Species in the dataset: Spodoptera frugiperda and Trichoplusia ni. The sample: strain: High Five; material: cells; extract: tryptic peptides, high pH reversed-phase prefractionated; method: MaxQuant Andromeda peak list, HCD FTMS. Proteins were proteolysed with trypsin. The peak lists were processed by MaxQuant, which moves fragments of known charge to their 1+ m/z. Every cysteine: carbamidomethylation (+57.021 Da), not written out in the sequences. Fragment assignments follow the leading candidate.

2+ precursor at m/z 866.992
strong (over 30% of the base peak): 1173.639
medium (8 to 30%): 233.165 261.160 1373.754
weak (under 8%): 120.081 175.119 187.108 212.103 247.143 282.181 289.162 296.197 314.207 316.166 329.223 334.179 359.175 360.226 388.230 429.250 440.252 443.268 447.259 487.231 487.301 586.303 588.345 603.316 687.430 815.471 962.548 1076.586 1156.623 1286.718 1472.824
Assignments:
F immonium	120.081
y1	175.119
int(VS)	187.108
int(PN)	212.103
a2	233.165
int(FV)	247.143
b2	261.160
y2	289.162
int(FVS-H2O)	316.166
int(FVS)	334.179
b3	360.226
y3	388.230
b4-H2O	429.250
b4	447.259
int(PNFQ)	487.231
y4	487.301
y5	588.345
y7	815.471
y8	962.548
y9	1076.586
y10	1173.639
y11	1286.718
y12	1373.754
y13	1472.824
Possible peptides: {"LFVSLPNFQVTVVNR": "99%"}
Modifications: none; Bonds covered: 12 of 14; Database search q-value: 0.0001; Protein's organism: Trichoplusia ni